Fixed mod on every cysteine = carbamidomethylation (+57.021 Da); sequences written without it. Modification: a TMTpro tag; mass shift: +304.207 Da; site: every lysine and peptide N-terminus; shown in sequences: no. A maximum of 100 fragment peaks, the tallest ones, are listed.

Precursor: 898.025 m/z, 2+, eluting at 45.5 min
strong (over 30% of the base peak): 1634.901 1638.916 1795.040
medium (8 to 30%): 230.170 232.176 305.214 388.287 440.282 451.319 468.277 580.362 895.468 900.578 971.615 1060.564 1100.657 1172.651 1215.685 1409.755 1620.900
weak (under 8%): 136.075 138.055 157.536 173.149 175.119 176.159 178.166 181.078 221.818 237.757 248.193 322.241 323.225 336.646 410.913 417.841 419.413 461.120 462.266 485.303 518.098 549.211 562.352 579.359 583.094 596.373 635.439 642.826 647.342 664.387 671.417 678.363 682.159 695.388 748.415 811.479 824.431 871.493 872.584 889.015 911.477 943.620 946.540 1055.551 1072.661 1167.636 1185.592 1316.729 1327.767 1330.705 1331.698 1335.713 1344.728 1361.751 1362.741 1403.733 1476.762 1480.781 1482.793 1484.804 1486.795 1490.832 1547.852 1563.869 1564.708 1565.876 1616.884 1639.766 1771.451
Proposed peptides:
  YKAEDEK	99%
Theoretical neutral mass: 1794.0345 Da
Share of listed intensity explained: 42%
Measured neutral mass: 1794.035 Da
Order not fixed by the main ion series: none
Labelled peaks:
- 451.319: y_1
- 580.362: y_2
- 695.388: y_3
- 824.431: y_4
- 895.468: y_5
- 1327.767: y_6
- 664.387: y_6^2
- 468.277: b_1
- 900.578: b_2
- 971.615: b_3
- 1100.657: b_4
- 1215.685: b_5
- 1344.728: b_6
- 562.352: y_2-H2O
- 678.363: y_3-NH3
- 440.282: a_1
- 872.584: a_2
- 943.620: a_3
- 1072.661: a_4
- 1316.729: a_6
- 889.015: precursor-H2O^2
- 1795.040: precursor
- 748.415: int(KAED)
- 136.075: immonium Y
- 305.214: cleaved tag

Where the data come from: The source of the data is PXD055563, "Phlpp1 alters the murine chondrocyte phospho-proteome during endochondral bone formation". The sample comes from Mus musculus. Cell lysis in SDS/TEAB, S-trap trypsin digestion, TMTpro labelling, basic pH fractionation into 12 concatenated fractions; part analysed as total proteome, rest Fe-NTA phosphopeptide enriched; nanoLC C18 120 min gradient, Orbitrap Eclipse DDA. Sample details: material: chondrocytes; extract: total protein (unenriched); fraction: 05. Proteolysis was carried out with trypsin.